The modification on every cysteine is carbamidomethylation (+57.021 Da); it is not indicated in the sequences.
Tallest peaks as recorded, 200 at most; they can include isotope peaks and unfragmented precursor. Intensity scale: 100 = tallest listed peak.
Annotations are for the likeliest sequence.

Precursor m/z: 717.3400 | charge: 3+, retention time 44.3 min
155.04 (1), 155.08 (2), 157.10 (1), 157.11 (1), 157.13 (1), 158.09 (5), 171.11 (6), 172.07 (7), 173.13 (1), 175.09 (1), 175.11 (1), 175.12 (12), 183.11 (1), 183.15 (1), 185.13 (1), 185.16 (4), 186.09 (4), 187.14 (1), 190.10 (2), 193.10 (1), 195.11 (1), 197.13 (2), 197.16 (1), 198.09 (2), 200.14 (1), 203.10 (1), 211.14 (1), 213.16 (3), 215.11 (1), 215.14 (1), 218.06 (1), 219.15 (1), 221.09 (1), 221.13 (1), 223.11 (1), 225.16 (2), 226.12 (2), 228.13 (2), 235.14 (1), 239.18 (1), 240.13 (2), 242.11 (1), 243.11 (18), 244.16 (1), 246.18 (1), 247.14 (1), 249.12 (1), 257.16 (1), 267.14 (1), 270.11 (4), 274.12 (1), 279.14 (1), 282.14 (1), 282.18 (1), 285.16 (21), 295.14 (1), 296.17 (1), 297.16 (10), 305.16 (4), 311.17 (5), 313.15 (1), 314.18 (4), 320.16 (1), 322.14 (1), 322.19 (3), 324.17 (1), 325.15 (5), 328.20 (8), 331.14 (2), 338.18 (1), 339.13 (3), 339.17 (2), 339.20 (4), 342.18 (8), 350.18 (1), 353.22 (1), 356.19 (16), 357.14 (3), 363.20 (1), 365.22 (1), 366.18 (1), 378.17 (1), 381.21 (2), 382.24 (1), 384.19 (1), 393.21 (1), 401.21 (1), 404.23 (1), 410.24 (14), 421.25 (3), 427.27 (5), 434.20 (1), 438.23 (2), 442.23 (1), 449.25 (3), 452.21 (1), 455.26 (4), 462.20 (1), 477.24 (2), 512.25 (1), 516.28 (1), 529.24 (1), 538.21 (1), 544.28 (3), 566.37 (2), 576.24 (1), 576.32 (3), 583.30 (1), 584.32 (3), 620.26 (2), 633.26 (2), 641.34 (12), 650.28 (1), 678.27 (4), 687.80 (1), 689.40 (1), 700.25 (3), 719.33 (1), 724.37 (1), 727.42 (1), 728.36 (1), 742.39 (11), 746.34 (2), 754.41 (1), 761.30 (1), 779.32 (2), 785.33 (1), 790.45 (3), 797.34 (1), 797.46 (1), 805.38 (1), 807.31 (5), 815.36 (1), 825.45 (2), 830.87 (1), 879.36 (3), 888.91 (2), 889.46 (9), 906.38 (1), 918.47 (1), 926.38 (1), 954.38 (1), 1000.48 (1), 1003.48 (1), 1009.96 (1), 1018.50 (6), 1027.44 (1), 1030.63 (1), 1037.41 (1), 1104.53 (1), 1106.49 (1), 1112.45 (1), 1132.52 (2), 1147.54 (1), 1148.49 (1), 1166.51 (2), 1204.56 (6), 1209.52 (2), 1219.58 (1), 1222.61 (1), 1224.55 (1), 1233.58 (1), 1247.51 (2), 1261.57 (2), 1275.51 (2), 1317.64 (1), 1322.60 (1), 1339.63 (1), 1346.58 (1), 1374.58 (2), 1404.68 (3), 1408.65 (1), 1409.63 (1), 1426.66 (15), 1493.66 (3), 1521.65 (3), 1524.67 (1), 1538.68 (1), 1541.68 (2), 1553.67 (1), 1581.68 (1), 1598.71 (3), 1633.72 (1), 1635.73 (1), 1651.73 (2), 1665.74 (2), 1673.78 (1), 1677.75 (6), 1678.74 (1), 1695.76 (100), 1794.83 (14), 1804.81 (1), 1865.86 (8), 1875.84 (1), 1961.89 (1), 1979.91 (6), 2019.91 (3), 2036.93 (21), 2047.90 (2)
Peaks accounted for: 175.12 is y1 +R; 322.19 is y2 +F; 421.25 is y3 +V; 584.32 is y4 +Y; 641.34 is y5 +G; 742.39 is y6 +T; 889.46 is y7 +F; 1018.50 is y8 +E; 1147.54 is y9 +E; 1204.56 is y10 +G; 1317.64 is y11 +I; 1404.68 is y12 +S; 1541.68 is y13 +D(+21.98); 1598.71 is y14 +G; 1695.76 is y15 +P; 1794.83 is y16 +V; 1865.86 is y17 +A; 1979.91 is y18 +N; 2036.93 is y19 +G; 171.11 is b2 +IG; 285.16 is b3 +N; 356.19 is b4 +A; 455.26 is b5 +V; 746.34 is b8 +PGD(+21.98); 1003.48 is b11 +SIG; 1132.52 is b12 +E; 1261.57 is b13 +E; 157.11 is y1-H2O; 158.09 is y1-NH3; 305.16 is y2-NH3; 404.23 is y3-NH3; 724.37 is y6-H2O; 1000.48 is y8-H2O; 1524.67 is y13-NH3; 1581.68 is y14-NH3; 1677.75 is y15-H2O; 888.91 is y16-H2O^2; 1961.89 is y18-H2O; 2019.91 is y19-NH3; 1009.96 is y19-H2O^2; 267.14 is b3-H2O; 338.18 is b4-H2O; 339.17 is b4-NH3; 438.23 is b5-NH3; 257.16 is a3; 328.20 is a4; 427.27 is a5; 1104.53 is a12; 155.08 is internal PG; 172.07 is internal GN; 186.09 is internal NA; 193.10 is internal GY-CO; 197.13 is internal VP; 219.15 is internal VF-CO; 221.09 is internal GY; 221.13 is internal FT-CO; 243.11 is internal GNA; 247.14 is internal VF; 249.12 is internal FT; 320.16 is internal GYV; 322.14 is internal TGY; 342.18 is internal GNAV
ID: IGNAVPGDSIGEEFTGYVFR with a sodium ion in place of a proton (+21.982 Da) (unlocalised), probability 0.90
Protein match: 40S ribosomal protein S6 (PF3D7_1342000, Q8IDR9); Protein positions: 32-51; Taxon: Plasmodium falciparum

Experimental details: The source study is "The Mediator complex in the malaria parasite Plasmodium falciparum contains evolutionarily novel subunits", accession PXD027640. Source organism: Plasmodium falciparum 3D7. The study asks whether Plasmodium falciparum has a Mediator complex. It identifies interaction partners of the conserved Mediator subunit PfMed31 by co-immunoprecipitation of HA-tagged PfMed31 from parasites, followed by mass spectrometry. Only one pull-down run is deposited. Sample conditions: strain: 3D7; genotype: PfMed31 HA-tagged; treatment: bait: PfMed31-HA. Enzymatic digestion was performed using trypsin. Measurements were performed with Q Exactive as the instrument.